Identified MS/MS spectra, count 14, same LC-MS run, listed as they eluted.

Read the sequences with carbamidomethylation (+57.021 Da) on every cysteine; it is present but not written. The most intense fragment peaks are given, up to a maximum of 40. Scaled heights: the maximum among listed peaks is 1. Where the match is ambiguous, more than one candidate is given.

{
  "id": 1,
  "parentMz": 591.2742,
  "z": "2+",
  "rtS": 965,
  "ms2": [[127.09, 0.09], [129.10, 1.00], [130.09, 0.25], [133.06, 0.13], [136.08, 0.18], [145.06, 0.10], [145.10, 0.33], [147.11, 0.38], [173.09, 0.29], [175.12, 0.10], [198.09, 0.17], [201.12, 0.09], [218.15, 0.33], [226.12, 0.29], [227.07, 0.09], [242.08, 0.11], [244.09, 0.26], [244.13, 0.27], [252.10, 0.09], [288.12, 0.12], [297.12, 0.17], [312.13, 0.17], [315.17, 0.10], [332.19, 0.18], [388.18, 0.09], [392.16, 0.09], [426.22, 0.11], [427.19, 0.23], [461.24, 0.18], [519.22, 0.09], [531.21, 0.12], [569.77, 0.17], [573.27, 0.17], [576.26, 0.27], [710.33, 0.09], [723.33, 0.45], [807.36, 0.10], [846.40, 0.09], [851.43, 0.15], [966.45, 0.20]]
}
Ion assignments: {"147.11": "y1", "218.15": "y2", "332.19": "y3", "461.24": "y4", "576.26": "y5", "723.33": "y6", "851.43": "y7", "426.22": "y7++", "966.45": "y8", "145.06": "b1", "129.10": "y1-H2O", "130.09": "y1-NH3", "201.12": "y2-NH3", "315.17": "y3-NH3", "198.09": "b2-H2O"}
Candidate: [Carbamyl]-TADKFDENAK, probability 0.99
Formula: C49H76N14O20 | Matched intensity: 50% | Protein: Phosphoglycerate kinase 1 (PGK1, P00558) | Protein's organism: Homo sapiens | Order not fixed by the main ion series: none

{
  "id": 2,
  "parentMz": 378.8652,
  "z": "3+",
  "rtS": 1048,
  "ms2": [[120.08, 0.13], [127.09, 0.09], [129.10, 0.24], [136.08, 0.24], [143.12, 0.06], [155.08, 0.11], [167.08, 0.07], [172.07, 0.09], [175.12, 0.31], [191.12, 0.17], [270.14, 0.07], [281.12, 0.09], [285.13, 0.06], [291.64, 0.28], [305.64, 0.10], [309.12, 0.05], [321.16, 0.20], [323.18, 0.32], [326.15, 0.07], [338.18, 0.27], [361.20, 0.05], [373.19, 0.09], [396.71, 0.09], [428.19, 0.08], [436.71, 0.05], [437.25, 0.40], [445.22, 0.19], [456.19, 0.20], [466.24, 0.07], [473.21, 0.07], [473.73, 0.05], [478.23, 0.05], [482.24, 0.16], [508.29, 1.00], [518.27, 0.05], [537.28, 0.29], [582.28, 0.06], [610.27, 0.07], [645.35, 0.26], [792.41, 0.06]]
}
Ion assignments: {"175.12": "y1", "338.18": "y2", "437.25": "y3", "508.29": "y4", "645.35": "y5", "323.18": "y5++", "792.41": "y6", "396.71": "y6++", "482.24": "y8++", "321.16": "y2-NH3", "445.22": "y7-NH3++", "473.73": "y8-NH3++", "326.15": "b3-NH3", "473.21": "b4-NH3", "610.27": "b5-NH3", "305.64": "b5-NH3++", "373.19": "p-NH3+++", "172.07": "int(GN)", "285.13": "int(FH)", "120.08": "imm(F)", "136.08": "imm(Y)"}
Candidate: [Carbamyl]-KGNFHAVYR, probability 0.99
Formula: C51H75N17O13 | Matched intensity: 66% | Protein: Protein S100-A8 (S100A8, P05109) | Protein's organism: Homo sapiens | Order not fixed by the main ion series: G2-N3

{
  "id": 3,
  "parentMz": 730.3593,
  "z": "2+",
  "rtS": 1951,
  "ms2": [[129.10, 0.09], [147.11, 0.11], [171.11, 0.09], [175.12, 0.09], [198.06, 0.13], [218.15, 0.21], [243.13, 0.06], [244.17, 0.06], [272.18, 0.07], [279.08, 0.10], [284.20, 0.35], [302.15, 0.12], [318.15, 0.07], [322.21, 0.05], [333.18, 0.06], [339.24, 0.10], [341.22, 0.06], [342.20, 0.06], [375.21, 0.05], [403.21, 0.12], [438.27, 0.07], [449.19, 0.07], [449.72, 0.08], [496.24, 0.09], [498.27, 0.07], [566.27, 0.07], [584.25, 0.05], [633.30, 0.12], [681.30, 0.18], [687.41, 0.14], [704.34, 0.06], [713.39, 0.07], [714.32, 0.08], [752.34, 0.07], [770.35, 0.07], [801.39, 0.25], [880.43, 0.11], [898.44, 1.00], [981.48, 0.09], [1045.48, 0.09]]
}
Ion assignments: {"147.11": "y1", "218.15": "y2", "333.18": "y3", "496.24": "y4", "633.30": "y5", "704.34": "y6", "801.39": "y7", "898.44": "y8", "449.72": "y8++", "1045.48": "y9", "171.11": "b2", "284.20": "b3", "129.10": "y1-H2O", "880.43": "y8-H2O", "981.48": "y9-CH4SO", "498.27": "b5-CH4SO", "279.08": "int(MM[Oxidation])", "302.15": "int(GLM)", "403.21": "int(PPAH)", "449.19": "int(GLMM[Oxidation])", "566.27": "int(PPAHY)", "584.25": "int(PAHYD)", "681.30": "int(PPAHYD)"}
Candidate: LGLMM[Oxidation]PPAHYDAK, probability 0.98
Formula: C65H102N16O18S2 | Matched intensity: 73% | Protein: Annexin A6 (ANXA6, P08133) | Protein's organism: Homo sapiens | Order not fixed by the main ion series: L1-G2

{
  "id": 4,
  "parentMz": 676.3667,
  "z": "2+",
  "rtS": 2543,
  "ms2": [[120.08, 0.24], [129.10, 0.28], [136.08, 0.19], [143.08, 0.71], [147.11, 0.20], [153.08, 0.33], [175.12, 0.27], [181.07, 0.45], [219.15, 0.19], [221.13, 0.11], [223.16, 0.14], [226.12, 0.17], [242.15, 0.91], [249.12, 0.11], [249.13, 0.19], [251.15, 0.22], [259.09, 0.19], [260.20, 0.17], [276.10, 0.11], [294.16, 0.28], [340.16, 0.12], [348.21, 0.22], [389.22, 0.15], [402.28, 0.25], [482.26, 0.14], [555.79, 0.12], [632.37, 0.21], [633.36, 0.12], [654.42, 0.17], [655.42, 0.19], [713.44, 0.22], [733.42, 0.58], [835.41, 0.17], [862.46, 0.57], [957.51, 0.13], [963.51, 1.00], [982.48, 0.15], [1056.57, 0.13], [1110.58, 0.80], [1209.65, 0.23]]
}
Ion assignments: {"147.11": "y1", "402.28": "y3", "632.37": "y5", "733.42": "y6", "862.46": "y7", "963.51": "y8", "482.26": "y8++", "1110.58": "y9", "555.79": "y9++", "1209.65": "y10", "143.08": "b1", "242.15": "b2", "389.22": "b3", "129.10": "y1-H2O", "221.13": "int(FT-CO)", "249.12": "int(FT)", "120.08": "imm(F)"}
Candidate: [Carbamyl]-VVFTETTEVRK, probability 0.99
Formula: C59H98N16O20 | Matched intensity: 60% | Protein: Ubiquitin-like modifier-activating enzyme 6 (UBA6, A0AVT1) | Protein's organism: Homo sapiens | Order not fixed by the main ion series: T7-E8, V9-R10

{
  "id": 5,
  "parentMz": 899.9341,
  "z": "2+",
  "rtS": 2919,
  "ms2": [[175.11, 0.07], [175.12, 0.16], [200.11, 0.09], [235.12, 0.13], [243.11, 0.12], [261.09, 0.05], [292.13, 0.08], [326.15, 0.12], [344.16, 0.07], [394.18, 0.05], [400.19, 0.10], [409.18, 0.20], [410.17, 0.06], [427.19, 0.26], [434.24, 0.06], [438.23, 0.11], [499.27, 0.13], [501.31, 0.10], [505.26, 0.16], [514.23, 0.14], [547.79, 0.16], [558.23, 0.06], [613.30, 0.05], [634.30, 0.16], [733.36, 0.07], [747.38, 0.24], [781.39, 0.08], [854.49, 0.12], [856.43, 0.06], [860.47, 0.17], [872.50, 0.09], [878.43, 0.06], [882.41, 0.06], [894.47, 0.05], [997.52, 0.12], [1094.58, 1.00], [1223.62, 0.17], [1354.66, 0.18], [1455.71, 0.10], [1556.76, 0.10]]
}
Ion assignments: {"505.26": "y4", "634.30": "y5", "747.38": "y6", "860.47": "y7", "997.52": "y8", "499.27": "y8++", "1094.58": "y9", "547.79": "y9++", "1223.62": "y10", "1354.66": "y11", "1455.71": "y12", "1556.76": "y13", "344.16": "b3", "326.15": "b3-H2O", "427.19": "b4-H2O", "558.23": "b5-H2O"}
Candidate: [Carbamyl]-AQTTMEPHLLEACVR, probability 0.99
Formula: C74H123N23O25S2 | Matched intensity: 60% | Protein: Glutamine--tRNA ligase (QARS1, P47897) | Protein's organism: Homo sapiens | Order not fixed by the main ion series: A1-Q2, A12-R15

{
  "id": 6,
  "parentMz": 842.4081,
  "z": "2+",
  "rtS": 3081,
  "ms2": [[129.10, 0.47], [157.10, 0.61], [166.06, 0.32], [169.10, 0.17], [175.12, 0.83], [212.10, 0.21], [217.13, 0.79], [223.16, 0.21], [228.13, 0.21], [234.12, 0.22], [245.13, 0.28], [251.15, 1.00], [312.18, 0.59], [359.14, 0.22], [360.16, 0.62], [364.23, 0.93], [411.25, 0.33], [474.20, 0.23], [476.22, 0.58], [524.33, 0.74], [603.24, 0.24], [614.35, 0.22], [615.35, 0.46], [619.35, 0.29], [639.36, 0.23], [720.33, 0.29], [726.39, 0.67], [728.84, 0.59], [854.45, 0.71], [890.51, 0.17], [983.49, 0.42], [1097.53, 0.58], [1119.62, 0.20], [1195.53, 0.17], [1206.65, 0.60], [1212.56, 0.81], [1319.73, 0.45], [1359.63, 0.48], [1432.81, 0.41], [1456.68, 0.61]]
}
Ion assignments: {"175.12": "y1", "312.18": "y2", "411.25": "y3", "524.33": "y4", "639.36": "y5", "726.39": "y6", "854.45": "y7", "983.49": "y8", "1097.53": "y9", "1212.56": "y10", "1359.63": "y11", "1456.68": "y12", "728.84": "y12++", "157.10": "b1", "228.13": "b2", "1195.53": "y10-NH3", "720.33": "y12-NH3++", "129.10": "a1", "169.10": "int(AP)", "217.13": "int(PF-CO)", "245.13": "int(PF)", "360.16": "int(PFD)", "474.20": "int(PFDN)", "603.24": "int(PFDNE)"}
Candidate: [Carbamyl]-LAPFDNEQSDLVHR, probability 0.99
Formula: C72H110N22O25 | Matched intensity: 64% | Protein: 26S proteasome non-ATPase regulatory subunit 12 (PSMD12, O00232) | Protein's organism: Homo sapiens | Order not fixed by the main ion series: none

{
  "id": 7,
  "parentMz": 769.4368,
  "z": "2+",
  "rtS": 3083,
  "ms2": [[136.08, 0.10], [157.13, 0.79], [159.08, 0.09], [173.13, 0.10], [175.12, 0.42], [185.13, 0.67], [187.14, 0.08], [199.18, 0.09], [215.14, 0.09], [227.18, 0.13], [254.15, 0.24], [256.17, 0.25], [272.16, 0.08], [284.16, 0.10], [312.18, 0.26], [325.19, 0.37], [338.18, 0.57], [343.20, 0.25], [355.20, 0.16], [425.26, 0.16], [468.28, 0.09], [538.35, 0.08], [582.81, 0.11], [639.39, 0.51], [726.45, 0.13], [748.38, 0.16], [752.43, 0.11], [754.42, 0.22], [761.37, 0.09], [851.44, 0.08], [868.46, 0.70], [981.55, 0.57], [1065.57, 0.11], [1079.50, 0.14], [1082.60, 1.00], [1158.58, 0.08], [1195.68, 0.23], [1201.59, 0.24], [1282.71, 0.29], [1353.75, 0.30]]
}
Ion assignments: {"175.12": "y1", "312.18": "y2", "425.26": "y3", "538.35": "y4", "639.39": "y5", "754.42": "y6", "868.46": "y7", "981.55": "y8", "1082.60": "y9", "1195.68": "y10", "1282.71": "y11", "1353.75": "y12", "185.13": "b2", "256.17": "b3", "343.20": "b4", "851.44": "y7-NH3", "1065.57": "y9-NH3", "325.19": "b4-H2O", "157.13": "a2", "159.08": "int(AS)", "187.14": "int(LT-CO)", "199.18": "int(LL-CO)", "215.14": "int(LT)", "227.18": "int(LL)", "254.15": "int(IAS-H2O)", "272.16": "int(IAS)"}
Candidate: AIASLTLNDTLLHR, probability 0.99
Formula: C67H116N20O21 | Matched intensity: 79% | Protein: Calpain-1 catalytic subunit (CAPN1, P07384) | Protein's organism: Homo sapiens | Order not fixed by the main ion series: A1-I2

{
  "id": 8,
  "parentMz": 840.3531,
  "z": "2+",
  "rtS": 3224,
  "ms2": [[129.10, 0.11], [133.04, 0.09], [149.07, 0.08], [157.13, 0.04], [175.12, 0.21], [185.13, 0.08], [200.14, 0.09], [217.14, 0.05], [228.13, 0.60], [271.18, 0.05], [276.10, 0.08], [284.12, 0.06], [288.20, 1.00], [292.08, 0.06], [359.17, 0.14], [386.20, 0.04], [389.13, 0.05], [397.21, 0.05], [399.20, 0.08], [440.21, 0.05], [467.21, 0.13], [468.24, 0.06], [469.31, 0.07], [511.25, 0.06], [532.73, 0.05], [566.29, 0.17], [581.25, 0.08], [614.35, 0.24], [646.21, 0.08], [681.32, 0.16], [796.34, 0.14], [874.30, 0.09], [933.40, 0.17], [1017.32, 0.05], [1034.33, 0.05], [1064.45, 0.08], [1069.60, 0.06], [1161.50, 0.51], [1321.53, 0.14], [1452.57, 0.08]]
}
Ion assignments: {"175.12": "y1", "288.20": "y2", "566.29": "y4", "681.32": "y5", "796.34": "y6", "933.40": "y7", "467.21": "y7++", "1064.45": "y8", "532.73": "y8++", "1161.50": "y9", "581.25": "y9++", "1321.53": "y10", "1452.57": "y11", "228.13": "b2", "359.17": "b3", "271.18": "y2-NH3", "386.20": "y3-NH3", "200.14": "a2", "292.08": "int(MC)", "389.13": "int(MCP)", "133.04": "imm(C(cam))"}
Candidate: [Carbamyl]-ALMCPMHDDYDLR, probability 0.99
Formula: C69H106N20O23S3 | Matched intensity: 74% | Protein: DnaJ homolog subfamily C member 13 (DNAJC13, O75165) | Protein's organism: Homo sapiens | Order not fixed by the main ion series: A1-L2, Y10-D11

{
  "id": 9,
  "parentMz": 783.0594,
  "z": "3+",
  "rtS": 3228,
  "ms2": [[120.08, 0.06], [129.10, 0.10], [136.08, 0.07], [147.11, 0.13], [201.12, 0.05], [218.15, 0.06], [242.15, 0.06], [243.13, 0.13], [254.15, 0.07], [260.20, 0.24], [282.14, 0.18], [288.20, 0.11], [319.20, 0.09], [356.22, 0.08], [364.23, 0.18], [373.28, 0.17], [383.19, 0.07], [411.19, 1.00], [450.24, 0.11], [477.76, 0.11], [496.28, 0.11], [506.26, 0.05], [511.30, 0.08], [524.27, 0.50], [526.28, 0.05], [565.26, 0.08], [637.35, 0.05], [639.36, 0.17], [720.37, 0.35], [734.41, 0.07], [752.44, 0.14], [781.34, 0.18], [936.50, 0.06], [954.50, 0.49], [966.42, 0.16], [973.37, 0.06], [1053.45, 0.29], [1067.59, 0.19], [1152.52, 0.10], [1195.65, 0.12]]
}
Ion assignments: {"147.11": "y1", "218.15": "y2", "319.20": "y3", "450.24": "y4", "565.26": "y5", "781.34": "y7", "966.42": "y9", "1053.45": "y10", "1152.52": "y11", "364.23": "b3", "511.30": "b4", "639.36": "b5", "752.44": "b6", "954.50": "b8", "477.76": "b8++", "1067.59": "b9", "1195.65": "b10", "129.10": "y1-H2O", "201.12": "y2-NH3", "936.50": "b8-H2O", "242.15": "int(QI)", "526.28": "int(LHFQ)", "120.08": "imm(F)"}
Candidate: ILHFQISDIQVSGQSEDMTAK, probability 0.99
Formula: C101H163N27O35S | Matched intensity: 48% | Protein: Plectin (PLEC, Q15149) | Protein's organism: Homo sapiens | Order not fixed by the main ion series: I1-H3, S7-D8, G13-Q14, S15-E16

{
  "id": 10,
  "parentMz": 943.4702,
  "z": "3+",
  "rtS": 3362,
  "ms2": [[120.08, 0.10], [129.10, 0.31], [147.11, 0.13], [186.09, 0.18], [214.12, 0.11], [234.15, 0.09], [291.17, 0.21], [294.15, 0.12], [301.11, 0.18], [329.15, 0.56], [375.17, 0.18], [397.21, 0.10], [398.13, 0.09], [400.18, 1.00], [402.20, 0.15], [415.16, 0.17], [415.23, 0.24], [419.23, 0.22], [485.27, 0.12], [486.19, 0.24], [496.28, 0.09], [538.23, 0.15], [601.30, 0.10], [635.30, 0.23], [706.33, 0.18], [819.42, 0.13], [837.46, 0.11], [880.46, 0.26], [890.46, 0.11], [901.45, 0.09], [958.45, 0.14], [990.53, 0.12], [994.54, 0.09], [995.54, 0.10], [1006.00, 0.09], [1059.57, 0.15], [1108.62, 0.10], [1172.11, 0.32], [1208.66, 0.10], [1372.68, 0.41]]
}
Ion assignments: {"147.11": "y1", "234.15": "y2", "291.17": "y3", "419.23": "y4", "635.30": "y6", "706.33": "y7", "819.42": "y8", "890.46": "y9", "990.53": "y19++", "1172.11": "y22++", "186.09": "b2", "301.11": "b3", "415.16": "b4", "486.19": "b5", "129.10": "y1-H2O", "402.20": "y4-NH3", "398.13": "b4-NH3", "120.08": "imm(F)"}
Candidate: ANDNAPEHALRPGFLSTFALATDQGSK, probability 0.99
Formula: C123H190N36O41 | Matched intensity: 42% | Protein: Ragulator complex protein LAMTOR3 (LAMTOR3, Q9UHA4) | Protein's organism: Homo sapiens | Order not fixed by the main ion series: A1-N2, P6-H8, A9-F18, T22-D23

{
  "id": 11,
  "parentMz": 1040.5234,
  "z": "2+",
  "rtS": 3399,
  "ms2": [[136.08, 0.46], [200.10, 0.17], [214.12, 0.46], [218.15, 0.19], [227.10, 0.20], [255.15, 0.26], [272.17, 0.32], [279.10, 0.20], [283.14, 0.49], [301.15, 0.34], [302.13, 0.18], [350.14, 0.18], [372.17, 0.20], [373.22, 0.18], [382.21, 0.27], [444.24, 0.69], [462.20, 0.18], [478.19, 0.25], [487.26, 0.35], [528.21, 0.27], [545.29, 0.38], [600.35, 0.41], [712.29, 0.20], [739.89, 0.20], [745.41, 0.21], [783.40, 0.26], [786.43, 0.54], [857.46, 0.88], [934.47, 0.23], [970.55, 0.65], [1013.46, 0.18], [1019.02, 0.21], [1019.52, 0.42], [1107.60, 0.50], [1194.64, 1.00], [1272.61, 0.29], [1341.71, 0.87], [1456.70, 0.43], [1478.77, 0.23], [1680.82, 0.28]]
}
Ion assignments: {"272.17": "y2", "373.22": "y3", "487.26": "y4", "600.35": "y5", "786.43": "y6", "857.46": "y7", "970.55": "y8", "1107.60": "y9", "1194.64": "y10", "1341.71": "y11", "1478.77": "y12", "739.89": "y12++", "783.40": "y13++", "1680.82": "y14", "214.12": "b2", "301.15": "b3", "255.15": "y2-NH3", "283.14": "b3-H2O", "382.21": "b4-H2O", "302.13": "int(SVD)", "372.17": "int(SHF)"}
Candidate: [Carbamyl]-AVSVDSHFSHLAWINTPR, probability 0.99
Formula: C93H138N28O27 | Matched intensity: 62% | Protein: Thioredoxin-dependent peroxide reductase, mitochondrial (PRDX3, P30048) | Protein's organism: Homo sapiens | Order not fixed by the main ion series: A1-V2, P17-R18

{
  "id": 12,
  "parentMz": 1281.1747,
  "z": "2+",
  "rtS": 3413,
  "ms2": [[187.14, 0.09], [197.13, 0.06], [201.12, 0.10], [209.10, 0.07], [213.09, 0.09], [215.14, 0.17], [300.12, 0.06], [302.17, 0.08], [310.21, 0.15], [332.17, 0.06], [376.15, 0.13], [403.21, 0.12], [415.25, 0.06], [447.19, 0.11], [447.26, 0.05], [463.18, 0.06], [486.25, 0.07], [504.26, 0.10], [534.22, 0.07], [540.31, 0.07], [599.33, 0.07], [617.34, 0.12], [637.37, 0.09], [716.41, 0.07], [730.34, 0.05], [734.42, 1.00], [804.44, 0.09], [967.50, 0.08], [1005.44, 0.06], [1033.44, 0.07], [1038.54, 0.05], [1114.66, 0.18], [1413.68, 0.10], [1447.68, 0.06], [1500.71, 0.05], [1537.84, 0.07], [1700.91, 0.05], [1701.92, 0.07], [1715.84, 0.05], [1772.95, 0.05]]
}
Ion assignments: {"540.31": "y5", "637.37": "y6", "734.42": "y7", "1114.66": "y11", "1537.84": "y16", "1700.91": "y17", "215.14": "b2", "415.25": "b4", "1447.68": "b14", "716.41": "y7-H2O", "197.13": "b2-H2O", "310.21": "b3-H2O", "187.14": "a2", "201.12": "int(IS)", "209.10": "int(HA)", "213.09": "int(PD)", "300.12": "int(SPD)", "302.17": "int(TIS)", "332.17": "int(PPH)", "376.15": "int(PDY)", "403.21": "int(PPHA)", "447.19": "int(PDYA)", "463.18": "int(SPDY)", "504.26": "int(PPHAT)", "617.34": "int(PPHATL)", "1701.92": "y17 13C"}
Candidate: LTISPDYAYGATGHPGIIPPHATLV, probability 0.90
Formula: C119H181N29O34 | Matched intensity: 78% | Order not fixed by the main ion series: L1-T2, I3-S4, P5-A8, G10-H14, P15-I18, H21-V25

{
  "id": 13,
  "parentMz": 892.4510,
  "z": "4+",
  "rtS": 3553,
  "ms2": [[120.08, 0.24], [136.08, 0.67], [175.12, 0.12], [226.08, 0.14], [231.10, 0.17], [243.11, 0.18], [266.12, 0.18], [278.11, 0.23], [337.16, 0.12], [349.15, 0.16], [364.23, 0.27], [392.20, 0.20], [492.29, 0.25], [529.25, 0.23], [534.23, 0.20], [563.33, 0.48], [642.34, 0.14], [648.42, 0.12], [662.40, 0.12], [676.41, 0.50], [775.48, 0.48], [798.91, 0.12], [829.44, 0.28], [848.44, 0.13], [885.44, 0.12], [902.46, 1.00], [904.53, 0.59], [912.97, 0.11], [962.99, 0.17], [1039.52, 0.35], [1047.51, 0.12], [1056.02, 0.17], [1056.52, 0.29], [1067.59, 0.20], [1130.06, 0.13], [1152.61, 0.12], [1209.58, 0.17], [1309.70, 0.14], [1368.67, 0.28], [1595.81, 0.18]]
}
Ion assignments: {"392.20": "y3", "529.25": "y4", "642.34": "y5", "902.46": "y7", "1039.52": "y8", "1152.61": "y9", "1368.67": "y11", "1595.81": "y13", "962.99": "y16++", "1056.02": "y18++", "364.23": "b3", "492.29": "b4", "563.33": "b5", "676.41": "b6", "775.48": "b7", "904.53": "b8", "1067.59": "b9", "1309.70": "b11", "1047.51": "y18-NH3++", "648.42": "a6", "231.10": "int(ET)", "243.11": "int(NQ)", "266.12": "int(HQ)", "278.11": "int(YN)", "337.16": "int(HQA)", "120.08": "imm(F)", "136.08": "imm(Y)", "1056.52": "y18++ 13C"}
Candidate: LIHQALVEYNQFGETEVNLSELHPYLHNMK, probability 0.99
Formula: C161H244N42O48S | Matched intensity: 82% | Protein: Receptor-type tyrosine-protein phosphatase C (PTPRC, P08575) | Protein's organism: Homo sapiens | Order not fixed by the main ion series: L1-H3, N10-Q11, G13-E14, T15-V17, N18-L19, S20-E21, P24-Y25, N28-K30

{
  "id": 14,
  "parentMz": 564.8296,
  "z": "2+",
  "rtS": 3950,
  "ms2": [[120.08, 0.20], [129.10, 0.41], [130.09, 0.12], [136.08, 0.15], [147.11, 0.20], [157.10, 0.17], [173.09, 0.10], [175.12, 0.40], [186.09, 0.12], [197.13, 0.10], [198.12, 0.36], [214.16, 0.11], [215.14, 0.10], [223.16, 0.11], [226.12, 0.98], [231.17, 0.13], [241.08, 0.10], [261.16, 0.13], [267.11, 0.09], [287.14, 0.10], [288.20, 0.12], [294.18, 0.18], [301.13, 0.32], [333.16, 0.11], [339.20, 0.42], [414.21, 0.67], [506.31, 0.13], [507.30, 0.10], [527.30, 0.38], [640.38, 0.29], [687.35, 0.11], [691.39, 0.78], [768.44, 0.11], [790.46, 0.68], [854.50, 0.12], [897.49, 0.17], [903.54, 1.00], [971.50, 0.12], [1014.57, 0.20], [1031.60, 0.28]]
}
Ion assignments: {"175.12": "y1", "506.31": "y4", "691.39": "y6", "790.46": "y7", "903.54": "y8", "1031.60": "y9", "226.12": "b2", "339.20": "b3", "1014.57": "y9-NH3", "198.12": "a2", "129.10": "int(VG-CO)", "157.10": "int(VG)", "186.09": "int(GQ)", "261.16": "int(FI)", "333.16": "int(GQF)", "120.08": "imm(F)"}
Candidate: PQLVGQFIAR, probability 0.99
Formula: C52H85N15O13 | Matched intensity: 61% | Protein: Programmed cell death protein 4 (PDCD4, Q53EL6) | Protein's organism: Homo sapiens | Order not fixed by the main ion series: G5-Q6, F7-A9

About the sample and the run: In terms of species, the sample is from Homo sapiens. The sample: clinical group: histologically normal; time: adult; material: monocytes; extract: basic reversed-phase peptide fractionation; method: basic reversed-phase fractionation, LTQ Orbitrap Elite; fraction: 04. Tandem mass spectra were obtained by HCD.